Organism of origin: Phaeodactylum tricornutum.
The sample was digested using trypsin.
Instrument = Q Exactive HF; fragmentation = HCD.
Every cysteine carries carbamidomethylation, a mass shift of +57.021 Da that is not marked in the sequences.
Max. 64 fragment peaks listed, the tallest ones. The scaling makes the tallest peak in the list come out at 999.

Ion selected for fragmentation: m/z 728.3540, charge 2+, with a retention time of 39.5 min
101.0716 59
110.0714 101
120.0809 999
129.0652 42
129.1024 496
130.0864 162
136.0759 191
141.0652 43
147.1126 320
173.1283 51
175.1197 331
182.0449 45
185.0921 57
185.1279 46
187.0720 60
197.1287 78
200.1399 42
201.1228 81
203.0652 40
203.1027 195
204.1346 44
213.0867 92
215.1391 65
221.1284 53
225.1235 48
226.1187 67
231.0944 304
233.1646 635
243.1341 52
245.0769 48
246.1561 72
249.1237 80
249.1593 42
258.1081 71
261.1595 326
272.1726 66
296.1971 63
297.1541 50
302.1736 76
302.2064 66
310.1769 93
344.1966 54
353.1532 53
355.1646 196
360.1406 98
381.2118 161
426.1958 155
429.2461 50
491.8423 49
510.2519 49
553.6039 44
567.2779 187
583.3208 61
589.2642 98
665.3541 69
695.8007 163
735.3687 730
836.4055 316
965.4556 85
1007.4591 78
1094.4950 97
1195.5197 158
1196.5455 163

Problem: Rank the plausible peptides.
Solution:
  LFTEETPAGEAYK 99%

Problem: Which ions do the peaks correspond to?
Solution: 147.1126 -> y1 +K, 310.1769 -> y2 +Y, 381.2118 -> y3 +A, 510.2519 -> y4 +E, 567.2779 -> y5 +G, 735.3687 -> y7 +PA, 836.4055 -> y8 +T, 965.4556 -> y9 +E, 1094.4950 -> y10 +E, 261.1595 -> b2 +LF, 129.1024 -> y1-H2O, 130.0864 -> y1-NH3, 589.2642 -> y11-H2O^2, 344.1966 -> b3-H2O, 233.1646 -> a2, 101.0716 -> internal AG-CO, 129.0652 -> internal AG, 187.0720 -> internal GE, 221.1284 -> internal FT-CO, 226.1187 -> internal PAG, 249.1237 -> internal FT, 258.1081 -> internal AGE, 360.1406 -> internal TEE, 426.1958 -> internal PAGEA, 120.0809 -> immonium F, 136.0759 -> immonium Y

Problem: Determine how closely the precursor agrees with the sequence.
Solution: Theoretical m/z = 728.3537, thus error = +0.4 ppm.

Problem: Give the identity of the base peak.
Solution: It is immonium F at m/z 120.0809: the immonium ion of phenylalanine.

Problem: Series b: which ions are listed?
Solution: b2.